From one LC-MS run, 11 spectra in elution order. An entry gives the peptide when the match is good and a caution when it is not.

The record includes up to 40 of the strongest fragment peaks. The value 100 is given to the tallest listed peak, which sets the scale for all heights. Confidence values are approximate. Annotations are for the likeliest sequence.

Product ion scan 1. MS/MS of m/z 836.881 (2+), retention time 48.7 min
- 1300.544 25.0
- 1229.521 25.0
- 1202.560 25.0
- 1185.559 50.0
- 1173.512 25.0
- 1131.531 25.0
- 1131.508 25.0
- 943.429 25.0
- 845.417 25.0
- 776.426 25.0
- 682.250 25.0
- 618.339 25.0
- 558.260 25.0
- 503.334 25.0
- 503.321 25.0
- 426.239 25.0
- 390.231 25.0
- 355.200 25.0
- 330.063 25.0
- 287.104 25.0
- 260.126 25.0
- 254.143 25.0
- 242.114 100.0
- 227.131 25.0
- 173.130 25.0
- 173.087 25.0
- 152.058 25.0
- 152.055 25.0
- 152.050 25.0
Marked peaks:
390.231 y4
503.321 y5
618.339 y6
776.426 y8
943.429 y9
1229.521 y12
1300.544 y13
260.126 b3
1131.531 y12-H3PO4
1202.560 y13-H3PO4
242.114 b3-H2O
355.200 b4-H2O
426.239 b5-H2O
1185.559 b13-H3PO4
Candidate: TASIAGNDS[+79.9663]TGDLAATK
Conf.: 0.85
Other candidates: TASIAGNDST[+79.9663]GDLAATK (confidence 0.15)
Elemental formula: C64H110N19O31P | Calculated mass: 1671.7353 Da | Matched intensity: 55% | Bond coverage: 8 of 16 | Order taken from the database: T1-S3, G6-D8, T10-G11, A14-K17

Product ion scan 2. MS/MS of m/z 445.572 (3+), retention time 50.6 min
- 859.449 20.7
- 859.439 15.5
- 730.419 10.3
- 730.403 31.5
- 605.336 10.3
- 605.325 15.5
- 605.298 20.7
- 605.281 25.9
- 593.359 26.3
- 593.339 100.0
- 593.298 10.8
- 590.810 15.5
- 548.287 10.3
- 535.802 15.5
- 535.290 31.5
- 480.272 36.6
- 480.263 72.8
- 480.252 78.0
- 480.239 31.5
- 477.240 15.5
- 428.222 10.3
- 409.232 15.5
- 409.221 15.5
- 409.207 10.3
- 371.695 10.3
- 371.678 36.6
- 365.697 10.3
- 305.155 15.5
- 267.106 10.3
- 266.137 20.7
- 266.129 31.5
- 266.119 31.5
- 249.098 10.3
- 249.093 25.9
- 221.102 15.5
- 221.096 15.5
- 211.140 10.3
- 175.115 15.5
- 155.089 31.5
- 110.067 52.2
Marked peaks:
175.115 y1
409.221 y3
480.252 y4
593.339 y5
730.403 y6
365.697 y6++
859.439 y7
535.290 y9++
266.129 b2
605.298 b5
371.678 b6++
428.222 b7++
305.155 y2-NH3
590.810 y10-NH3++
249.098 b2-NH3
267.106 internal EH
477.240 internal PIEH
Candidate: HQPIEHLASFR
Conf.: 0.99
Other candidates: -
Elemental formula: C60H91N19O16 | Calculated mass: 1333.6891 Da | Matched intensity: 47% | Bond coverage: 7 of 10 | Order taken from the database: H1-Q2, P3-I4, S9-F10

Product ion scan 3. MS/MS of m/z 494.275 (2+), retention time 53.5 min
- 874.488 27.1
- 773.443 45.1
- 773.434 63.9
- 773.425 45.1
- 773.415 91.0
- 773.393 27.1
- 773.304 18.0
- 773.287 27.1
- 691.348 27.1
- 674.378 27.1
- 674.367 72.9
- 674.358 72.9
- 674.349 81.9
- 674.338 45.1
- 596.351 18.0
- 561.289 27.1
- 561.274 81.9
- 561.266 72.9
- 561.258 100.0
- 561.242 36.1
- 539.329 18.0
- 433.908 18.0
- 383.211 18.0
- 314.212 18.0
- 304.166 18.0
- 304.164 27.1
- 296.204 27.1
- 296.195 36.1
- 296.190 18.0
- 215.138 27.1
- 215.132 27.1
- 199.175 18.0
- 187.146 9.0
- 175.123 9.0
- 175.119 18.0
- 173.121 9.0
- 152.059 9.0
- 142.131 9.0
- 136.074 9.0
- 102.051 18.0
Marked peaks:
175.119 y1
304.164 y2
561.266 y5
674.349 y6
773.415 y7
215.138 b2
314.212 b3
296.195 b3-H2O
187.146 a2
Candidate: LTVLGAEER
Conf.: 0.99
Other candidates: -
Elemental formula: C42H74N12O15 | Calculated mass: 986.5397 Da | Matched intensity: 28% | Bond coverage: 5 of 8 | Order taken from the database: L1-T2, G5-E7

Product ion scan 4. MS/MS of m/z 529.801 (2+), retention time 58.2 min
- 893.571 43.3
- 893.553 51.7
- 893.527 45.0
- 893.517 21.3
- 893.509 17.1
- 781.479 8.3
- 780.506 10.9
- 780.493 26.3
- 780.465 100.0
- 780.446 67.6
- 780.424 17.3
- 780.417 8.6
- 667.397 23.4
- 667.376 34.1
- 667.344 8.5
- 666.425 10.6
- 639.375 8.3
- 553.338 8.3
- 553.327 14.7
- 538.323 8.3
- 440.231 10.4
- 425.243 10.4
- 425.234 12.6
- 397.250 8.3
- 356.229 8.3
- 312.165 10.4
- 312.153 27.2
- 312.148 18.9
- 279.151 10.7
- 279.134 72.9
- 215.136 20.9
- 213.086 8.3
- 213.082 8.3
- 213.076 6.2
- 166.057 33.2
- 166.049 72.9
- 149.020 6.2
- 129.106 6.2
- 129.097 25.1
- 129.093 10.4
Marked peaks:
279.134 y2
356.229 b4
667.376 b7
780.465 b8
893.553 b9
312.153 internal PDV
538.323 internal PDVIL
Candidate: AGVKPDVILM[+15.9949]
Conf.: 0.65
Other candidates: -

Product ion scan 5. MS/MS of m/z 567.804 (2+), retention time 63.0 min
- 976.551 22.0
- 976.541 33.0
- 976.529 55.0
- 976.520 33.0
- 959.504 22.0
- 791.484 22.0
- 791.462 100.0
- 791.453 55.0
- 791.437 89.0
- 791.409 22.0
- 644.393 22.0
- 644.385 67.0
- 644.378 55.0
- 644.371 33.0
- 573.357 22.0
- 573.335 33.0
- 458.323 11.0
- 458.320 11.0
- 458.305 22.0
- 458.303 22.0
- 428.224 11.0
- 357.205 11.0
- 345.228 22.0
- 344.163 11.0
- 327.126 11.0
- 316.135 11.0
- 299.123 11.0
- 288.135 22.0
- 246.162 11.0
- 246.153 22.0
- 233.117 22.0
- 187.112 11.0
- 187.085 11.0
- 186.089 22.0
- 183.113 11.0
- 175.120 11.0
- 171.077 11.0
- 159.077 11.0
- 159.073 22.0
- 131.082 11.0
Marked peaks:
175.120 y1
246.153 y2
345.228 y3
458.305 y4
573.335 y5
644.371 y6
791.437 y7
976.520 y9
159.077 b2
344.163 b4
959.504 y9-NH3
327.126 b4-NH3
131.082 a2
Candidate: SAGQFADLVAR
Conf.: 0.99
Other candidates: -
Elemental formula: C49H79N15O16 | Calculated mass: 1133.5829 Da | Matched intensity: 32% | Bond coverage: 8 of 10 | Order taken from the database: S1-A2, G3-Q4

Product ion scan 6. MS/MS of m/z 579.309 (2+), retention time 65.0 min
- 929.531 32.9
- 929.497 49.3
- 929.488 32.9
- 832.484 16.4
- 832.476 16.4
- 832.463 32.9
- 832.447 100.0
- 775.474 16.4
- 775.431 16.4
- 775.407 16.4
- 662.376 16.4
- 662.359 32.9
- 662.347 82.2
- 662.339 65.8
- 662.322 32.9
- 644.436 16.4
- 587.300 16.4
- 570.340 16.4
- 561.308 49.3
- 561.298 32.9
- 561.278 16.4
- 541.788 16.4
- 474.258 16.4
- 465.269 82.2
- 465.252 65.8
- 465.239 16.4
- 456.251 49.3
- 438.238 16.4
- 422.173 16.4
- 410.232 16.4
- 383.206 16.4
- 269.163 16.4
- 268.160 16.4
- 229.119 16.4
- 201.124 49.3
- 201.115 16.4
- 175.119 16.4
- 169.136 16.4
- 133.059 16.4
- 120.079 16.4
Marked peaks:
175.119 y1
474.258 y4
561.298 y5
662.347 y6
775.431 y7
832.447 y8
929.497 y9
465.252 y9++
229.119 b2
456.251 y4-H2O
201.124 a2
Candidate: DLPGLTSVAER
Conf.: 0.99
Other candidates: -
Elemental formula: C49H84N14O18 | Calculated mass: 1156.6088 Da | Matched intensity: 41% | Bond coverage: 7 of 10 | Order taken from the database: D1-L2, V8-E10

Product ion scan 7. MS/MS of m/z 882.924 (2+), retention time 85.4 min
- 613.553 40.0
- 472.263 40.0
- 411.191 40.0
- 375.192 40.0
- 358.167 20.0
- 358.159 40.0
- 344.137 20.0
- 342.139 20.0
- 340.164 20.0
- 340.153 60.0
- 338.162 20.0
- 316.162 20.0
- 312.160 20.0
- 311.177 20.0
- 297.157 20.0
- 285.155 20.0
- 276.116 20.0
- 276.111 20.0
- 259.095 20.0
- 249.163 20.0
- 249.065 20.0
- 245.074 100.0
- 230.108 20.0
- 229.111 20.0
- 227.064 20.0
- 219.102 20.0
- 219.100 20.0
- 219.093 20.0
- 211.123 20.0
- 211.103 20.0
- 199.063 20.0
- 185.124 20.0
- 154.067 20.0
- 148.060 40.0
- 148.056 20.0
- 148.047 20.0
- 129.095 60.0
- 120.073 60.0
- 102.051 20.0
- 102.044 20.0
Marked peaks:
148.060 y1
219.100 y2
276.116 y3
375.192 y4
245.074 b2
358.159 b3
227.064 b2-H2O
340.153 b3-H2O
411.191 b4-H2O
Candidate: EDLAALEKDFEEVGAE
Conf.: 0.65
Other candidates: -

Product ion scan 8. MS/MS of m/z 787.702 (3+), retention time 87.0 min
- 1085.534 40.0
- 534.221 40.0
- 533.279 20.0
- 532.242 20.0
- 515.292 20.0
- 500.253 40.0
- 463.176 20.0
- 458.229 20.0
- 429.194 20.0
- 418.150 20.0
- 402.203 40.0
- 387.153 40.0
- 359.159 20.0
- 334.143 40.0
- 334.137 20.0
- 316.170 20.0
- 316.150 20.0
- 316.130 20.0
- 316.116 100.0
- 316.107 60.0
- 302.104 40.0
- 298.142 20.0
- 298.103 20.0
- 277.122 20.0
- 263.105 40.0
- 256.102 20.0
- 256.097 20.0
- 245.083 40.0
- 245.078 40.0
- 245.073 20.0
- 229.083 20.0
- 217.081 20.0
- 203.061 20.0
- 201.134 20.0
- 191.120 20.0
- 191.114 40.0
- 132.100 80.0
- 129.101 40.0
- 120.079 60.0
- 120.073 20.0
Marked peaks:
132.100 y1
334.137 b3
463.176 b4
534.221 b5
515.292 y5-H2O
316.130 b3-H2O
191.120 a2
298.103 internal DEA-H2O
298.142 internal ISD-H2O
316.116 internal DEA
316.150 internal ISD
120.079 Imm-F
Candidate: AFDEAISDLDSLGEDSYKDSAL
Conf.: 0.60
Other candidates: -

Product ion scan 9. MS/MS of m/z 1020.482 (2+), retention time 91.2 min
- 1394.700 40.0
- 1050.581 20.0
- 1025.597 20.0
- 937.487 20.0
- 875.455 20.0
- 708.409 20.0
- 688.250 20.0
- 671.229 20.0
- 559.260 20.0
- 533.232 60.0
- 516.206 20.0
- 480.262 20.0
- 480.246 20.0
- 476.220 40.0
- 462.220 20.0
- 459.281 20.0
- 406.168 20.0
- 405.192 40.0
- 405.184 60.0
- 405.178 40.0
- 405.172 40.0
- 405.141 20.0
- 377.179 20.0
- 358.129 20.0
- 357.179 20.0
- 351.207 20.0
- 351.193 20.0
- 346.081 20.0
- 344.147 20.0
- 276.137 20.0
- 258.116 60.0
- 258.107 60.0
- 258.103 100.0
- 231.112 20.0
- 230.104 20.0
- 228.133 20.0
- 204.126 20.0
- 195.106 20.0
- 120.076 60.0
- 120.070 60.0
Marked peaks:
351.207 y3
480.246 y4
258.107 b2
405.178 b3
476.220 b4
533.232 b5
377.179 a3
276.137 internal FAG
344.147 internal IDD
357.179 internal QVE
Candidate: [+43.0058]-DVFAGIDDDINDQVEFGK
Conf.: 0.40
Other candidates: -

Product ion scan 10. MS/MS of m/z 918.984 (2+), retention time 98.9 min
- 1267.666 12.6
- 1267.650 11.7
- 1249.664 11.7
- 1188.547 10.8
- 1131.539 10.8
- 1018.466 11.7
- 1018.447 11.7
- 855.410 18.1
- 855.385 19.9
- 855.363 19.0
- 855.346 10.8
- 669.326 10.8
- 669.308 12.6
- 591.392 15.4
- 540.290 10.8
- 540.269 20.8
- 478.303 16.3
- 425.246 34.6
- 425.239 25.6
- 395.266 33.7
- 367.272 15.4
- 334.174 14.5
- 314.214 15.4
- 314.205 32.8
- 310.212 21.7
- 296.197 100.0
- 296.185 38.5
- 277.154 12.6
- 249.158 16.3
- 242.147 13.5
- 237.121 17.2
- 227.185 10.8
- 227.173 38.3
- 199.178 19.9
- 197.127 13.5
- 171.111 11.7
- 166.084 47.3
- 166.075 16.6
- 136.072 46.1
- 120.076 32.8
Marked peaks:
166.084 y1
237.121 y2
227.173 b2
314.205 b3
296.197 b3-H2O
395.266 b4-H2O
199.178 a2
242.147 internal LGA
310.212 internal PVL
334.174 internal YLG
425.239 internal PVLD
136.072 Imm-Y
Candidate: ILSVPVLDDEGEYLGAF
Conf.: 0.80
Other candidates: -

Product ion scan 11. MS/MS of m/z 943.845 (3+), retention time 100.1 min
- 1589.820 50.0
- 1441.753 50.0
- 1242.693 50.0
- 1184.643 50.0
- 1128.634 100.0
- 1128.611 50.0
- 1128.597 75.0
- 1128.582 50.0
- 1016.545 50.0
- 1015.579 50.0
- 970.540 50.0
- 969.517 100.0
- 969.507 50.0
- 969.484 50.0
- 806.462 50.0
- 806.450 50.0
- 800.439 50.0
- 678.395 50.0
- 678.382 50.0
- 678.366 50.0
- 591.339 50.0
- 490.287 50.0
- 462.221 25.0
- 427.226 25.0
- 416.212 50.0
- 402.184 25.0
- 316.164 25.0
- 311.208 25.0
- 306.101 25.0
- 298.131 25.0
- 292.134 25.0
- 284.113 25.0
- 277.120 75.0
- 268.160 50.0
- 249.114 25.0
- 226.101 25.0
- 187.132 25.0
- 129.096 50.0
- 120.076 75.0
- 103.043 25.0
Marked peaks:
591.339 y6
678.382 y7
806.450 y8
969.507 y9
1441.753 y13
800.439 b8
1128.611 b12
Candidate: APGLGQYISGAILFEETLYQSTASGKK
Conf.: 0.60
Other candidates: -

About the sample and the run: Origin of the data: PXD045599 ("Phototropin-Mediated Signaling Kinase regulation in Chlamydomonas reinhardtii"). Species sampled: Chlamydomonas reinhardtii. The protease here was trypsin. The measurements were made on TripleTOF 5600.